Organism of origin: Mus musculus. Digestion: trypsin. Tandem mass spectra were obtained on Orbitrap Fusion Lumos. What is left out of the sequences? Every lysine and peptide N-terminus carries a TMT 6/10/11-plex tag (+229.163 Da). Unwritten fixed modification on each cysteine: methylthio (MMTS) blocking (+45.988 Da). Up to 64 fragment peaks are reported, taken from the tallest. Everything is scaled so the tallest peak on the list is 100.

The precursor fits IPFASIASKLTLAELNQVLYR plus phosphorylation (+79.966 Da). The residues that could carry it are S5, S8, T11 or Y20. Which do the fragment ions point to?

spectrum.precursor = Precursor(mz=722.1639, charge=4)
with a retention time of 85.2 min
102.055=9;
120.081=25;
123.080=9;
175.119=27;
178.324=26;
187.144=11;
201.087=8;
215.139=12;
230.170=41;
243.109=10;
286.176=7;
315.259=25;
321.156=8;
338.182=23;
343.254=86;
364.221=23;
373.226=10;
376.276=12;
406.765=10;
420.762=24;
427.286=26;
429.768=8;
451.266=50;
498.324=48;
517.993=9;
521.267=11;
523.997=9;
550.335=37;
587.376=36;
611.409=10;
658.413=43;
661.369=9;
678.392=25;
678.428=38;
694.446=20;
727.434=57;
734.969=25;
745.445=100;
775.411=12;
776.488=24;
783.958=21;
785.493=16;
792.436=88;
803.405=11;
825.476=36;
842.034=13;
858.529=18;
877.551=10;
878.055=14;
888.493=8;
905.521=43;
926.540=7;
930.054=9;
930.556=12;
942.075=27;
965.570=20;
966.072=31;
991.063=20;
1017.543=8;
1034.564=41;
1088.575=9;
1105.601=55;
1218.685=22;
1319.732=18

Supporting ion data: b5 at 745.445 and b6 at 858.529. Fit: S8, not S5. Supporting ion data: b10^2 at 783.958 and y11 at 1319.732. Fit: S8, not T11. The evidence from y3 at 451.266, y6 at 792.436 and y7 at 905.521 fits S8 and not Y20. Site assignment: S8 (IPFASIAS[Phospho]KLTLAELNQVLYR).

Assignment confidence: 0.99
Labelled peaks: 102.055: imm. E, 120.081: imm. F, 175.119: y1, 187.144: internal LT-28, 201.087: internal AE, 215.139: internal LT, 230.170: intact tag, 243.109: internal NQ, 286.176: internal TLA, 315.259: a1, 321.156: y2-17, 338.182: y2, 343.254: b1, 451.266: y3, 550.335: y4, 587.376: b3, 658.413: b4, 661.369: y5-17, 678.392: y5, 678.428: b9-98^2, 727.434: b5-18, 734.969: b10-98^2, 745.445: b5, 775.411: y6-17, 783.958: b10^2, 785.493: b11-98^2, 792.436: y6, 825.476: b11-18^2, 842.034: b12-98^2, 858.529: b6, 877.551: b13-98^2, 878.055: b13-98^2 M+1, 888.493: y7-17, 905.521: y7, 926.540: b13^2, 930.054: y14-98^2, 930.556: y14-98^2 M+1, 942.075: b14-98^2, 965.570: y15-98^2, 966.072: y15-98^2 M+1, 991.063: b14^2, 1017.543: y8-17, 1034.564: y8, 1088.575: y9-17, 1105.601: y9, 1218.685: y10, 1319.732: y11